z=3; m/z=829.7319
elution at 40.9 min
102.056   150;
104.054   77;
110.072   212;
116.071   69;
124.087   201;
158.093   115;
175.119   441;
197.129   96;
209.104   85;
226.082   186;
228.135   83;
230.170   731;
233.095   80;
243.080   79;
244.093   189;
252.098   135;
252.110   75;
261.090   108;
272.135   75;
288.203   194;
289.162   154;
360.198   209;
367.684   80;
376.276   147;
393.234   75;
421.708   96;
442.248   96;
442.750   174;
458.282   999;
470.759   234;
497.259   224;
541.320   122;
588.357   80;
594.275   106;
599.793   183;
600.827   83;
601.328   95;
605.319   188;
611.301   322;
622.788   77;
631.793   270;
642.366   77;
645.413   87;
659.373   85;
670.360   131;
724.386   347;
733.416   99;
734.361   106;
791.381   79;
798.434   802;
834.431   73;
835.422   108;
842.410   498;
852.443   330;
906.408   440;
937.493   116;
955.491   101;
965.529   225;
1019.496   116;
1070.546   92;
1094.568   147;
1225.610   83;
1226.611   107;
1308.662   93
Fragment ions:
175.119 → y1
289.162 → y2
360.198 → y3
497.259 → y4
611.301 → y5
724.386 → y6
852.443 → y7
965.529 → y8
1094.568 → y9
1225.610 → y10
458.282 → b1
605.319 → b2
734.361 → b3
367.684 → b3^2
791.381 → b4
906.408 → b5
1019.496 → b6
631.793 → b8^2
158.093 → y1-17
272.135 → y2-17
594.275 → y5-17
835.422 → y7-17
541.320 → b2-64
670.360 → b3-64
842.410 → b5-64
955.491 → b6-64
622.788 → b8-18^2
209.104 → internal-HA
226.082 → internal-NE-18
228.135 → internal-LN
233.095 → internal-EM-28
243.080 → internal-EM-18
244.093 → internal-NE
252.110 → internal-NH
261.090 → internal-EM
102.056 → imm(E)
104.054 → imm(M)
110.072 → imm(H)
230.170 → whole tag
1226.611 → y10 13C
Interpretation: (+229.16)-K(+100.02)M(+15.99)EGDLNEMEIQLNHANR (90%)
Modifications: a TMT 6/10/11-plex tag on the N-terminus, succinylation on K1 and oxidation on M2
Chemical formula: C99[13C]4H168N29[15N]O37S2
Precursor error: +0.2 ppm
Explained intensity: 70%
Bond coverage: 16 of 17
Order not fixed by the main ion series: N7-E8

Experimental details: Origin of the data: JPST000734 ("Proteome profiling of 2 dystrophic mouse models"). The sample material stems from Mus musculus. Sample conditions: strain: C57BL/6 background; material: tibialis anterior muscle; health: mixed: healthy and Duchenne muscular dystrophy models; time: 80 weeks of age; multiplexed genotypes: wild type, mdx, mdx52 (3 mice each); fraction: IEF fraction 37. Proteins were cut into peptides with trypsin. Run on Q Exactive, fragmented with HCD.